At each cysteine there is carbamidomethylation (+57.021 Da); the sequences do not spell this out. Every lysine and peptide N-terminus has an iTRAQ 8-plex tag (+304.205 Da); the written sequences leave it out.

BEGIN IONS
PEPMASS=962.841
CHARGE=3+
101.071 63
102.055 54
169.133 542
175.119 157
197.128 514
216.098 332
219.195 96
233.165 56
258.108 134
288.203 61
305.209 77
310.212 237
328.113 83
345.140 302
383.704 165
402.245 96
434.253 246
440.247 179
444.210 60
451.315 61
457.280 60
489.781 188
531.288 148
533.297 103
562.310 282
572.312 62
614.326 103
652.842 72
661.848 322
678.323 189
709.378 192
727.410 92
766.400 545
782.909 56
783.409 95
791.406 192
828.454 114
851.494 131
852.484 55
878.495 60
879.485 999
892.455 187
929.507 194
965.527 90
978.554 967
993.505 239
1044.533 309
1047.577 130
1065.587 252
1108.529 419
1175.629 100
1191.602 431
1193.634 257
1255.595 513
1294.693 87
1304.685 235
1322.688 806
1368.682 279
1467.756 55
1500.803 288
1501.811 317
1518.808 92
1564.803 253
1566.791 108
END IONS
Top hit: EQFGLVSQEPVLFDTTIM[Oxidation]ENIR
ID confidence: 0.99
Alternative assignments: none
Bonds covered: 20 of 21
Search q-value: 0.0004
Source protein: Uncharacterized protein (PHATRDRAFT_bd1613, B7S3T5)
Position in protein: 699-720
Order not shown by the fragments: Q8-E9
Ions assigned: 101.071 = Imm-Q, 102.055 = Imm-E, 169.133 = internal PV-CO, 175.119 = y1, 197.128 = internal PV, 216.098 = internal SQ, 258.108 = internal QE, 288.203 = y2, 310.212 = internal PVL, 345.140 = internal SQE, 402.245 = y3, 434.253 = b1, 444.210 = internal VSQE, 457.280 = internal PVLF, 531.288 = y4, 562.310 = b2, 614.326 = y5-CH4SO, 678.323 = y5, 709.378 = b3, 727.410 = y6-CH4SO, 766.400 = b4, 782.909 = y13 2+, 783.409 = y13 2+ iso1, 791.406 = y6, 828.454 = y7-CH4SO, 851.494 = a5, 879.485 = b5, 892.455 = y7, 929.507 = y8-CH4SO, 978.554 = b6, 993.505 = y8, 1044.533 = y9-CH4SO, 1047.577 = b7-H2O, 1065.587 = b7, 1108.529 = y9, 1175.629 = b8-H2O, 1191.602 = y10-CH4SO, 1255.595 = y10, 1294.693 = a9, 1304.685 = b9-H2O, 1322.688 = b9, 1368.682 = y11, 1467.756 = y12, 1500.803 = b11-H2O, 1501.811 = b11-H2O iso1, 1518.808 = b11, 1564.803 = y13

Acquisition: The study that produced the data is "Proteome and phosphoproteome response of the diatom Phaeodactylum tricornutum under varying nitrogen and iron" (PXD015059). This one is from Phaeodactylum tricornutum. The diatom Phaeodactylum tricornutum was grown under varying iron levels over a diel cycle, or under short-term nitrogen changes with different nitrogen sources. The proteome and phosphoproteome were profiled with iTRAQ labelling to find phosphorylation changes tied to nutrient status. Conditions of this sample: material: cells. Digestion protease: trypsin. The peptides were measured on LTQ Orbitrap Velos.